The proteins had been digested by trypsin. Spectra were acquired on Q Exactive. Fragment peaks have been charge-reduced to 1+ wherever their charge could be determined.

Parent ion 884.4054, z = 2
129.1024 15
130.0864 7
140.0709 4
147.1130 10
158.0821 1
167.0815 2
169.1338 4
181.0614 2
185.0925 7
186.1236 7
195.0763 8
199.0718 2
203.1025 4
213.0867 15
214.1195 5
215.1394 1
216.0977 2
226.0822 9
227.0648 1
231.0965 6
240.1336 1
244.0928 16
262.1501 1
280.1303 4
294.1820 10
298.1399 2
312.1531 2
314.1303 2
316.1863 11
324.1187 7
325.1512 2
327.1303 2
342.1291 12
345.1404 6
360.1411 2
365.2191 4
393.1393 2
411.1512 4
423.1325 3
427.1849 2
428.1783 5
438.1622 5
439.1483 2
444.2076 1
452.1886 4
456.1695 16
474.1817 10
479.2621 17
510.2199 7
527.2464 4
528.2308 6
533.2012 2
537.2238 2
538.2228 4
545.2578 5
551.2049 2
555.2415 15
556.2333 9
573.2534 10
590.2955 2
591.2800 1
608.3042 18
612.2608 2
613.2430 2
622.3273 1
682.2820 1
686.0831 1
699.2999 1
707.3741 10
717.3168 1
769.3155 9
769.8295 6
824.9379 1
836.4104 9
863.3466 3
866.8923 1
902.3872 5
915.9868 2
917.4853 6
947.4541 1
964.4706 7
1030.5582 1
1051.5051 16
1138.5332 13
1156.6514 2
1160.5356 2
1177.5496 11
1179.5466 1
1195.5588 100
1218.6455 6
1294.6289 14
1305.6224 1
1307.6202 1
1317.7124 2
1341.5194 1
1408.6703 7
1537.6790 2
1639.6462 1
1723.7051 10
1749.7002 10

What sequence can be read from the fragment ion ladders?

The precursor appears at m/z 884.4054 with charge 2+; its neutral mass is 1766.796 Da.

Series: y; read from: C-terminus; start: water plus a proton (19.018):
y1 147.1130: +128.0952 = K
y2 294.1820: +147.0690 = F
y3 365.2191: +71.0371 = A
y4 479.2621: +114.0430 = N
y5 608.3042: +129.0421 = E
y6 707.3741: +99.0699 = V
y7 836.4104: +129.0363 = E
y8 964.4706: +128.0602 = Q
y9 1051.5051: +87.0345 = S
y10 1138.5332: +87.0281 = S
y11 1195.5588: +57.0256 = G
y12 1294.6289: +99.0701 = V
y13 1408.6703: +114.0414 = N
The whole peptide (MH+) lies 359.13 above the last y ion, matching an unassigned stretch

Here is the b series, read from the N-terminus and starting from a proton (1.007):
b2 231.0965: +230.0892 = perhaps E + T, or M + V (order unknown)
b3 360.1411: +129.0446 = E
b4 474.1817: +114.0406 = N
b5 573.2534: +99.0717 = V

What the steps support is [gap 230.0892]ENVGSSQEVENAFK; they leave the rest open.

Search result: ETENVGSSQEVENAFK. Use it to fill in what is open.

- ET: calculated 230.090, observed 230.0892
The peptide's calculated mass is 1766.796 Da.

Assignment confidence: 99%
Peak identities: y1-H2O (129.10), y1-NH3 (130.09), y1 (147.11), NV-CO internal (186.12), a2 (203.10), b2-H2O (213.09), NV internal (214.12), SQ internal (216.10), EN-H2O internal (226.08), b2 (231.10), EN internal (244.09), y2 (294.18), TEN-H2O internal (327.13), b3-H2O (342.13), TEN internal (345.14), b3 (360.14), y3 (365.22), TENV internal (444.21), b4-H2O (456.17), b4 (474.18), y4 (479.26), a5 (545.26), b5-H2O (555.24), b5 (573.25), y5-H2O (590.30), y5-NH3 (591.28), y5 (608.30), b6-H2O (612.26), b6-NH3 (613.24), b7-H2O (699.30), y6 (707.37), y7 (836.41), y8-NH3 (947.45), y8 (964.47), y9 (1051.51), y10 (1138.53), y11-H2O (1177.55), y11 (1195.56), y12 (1294.63), y13 (1408.67)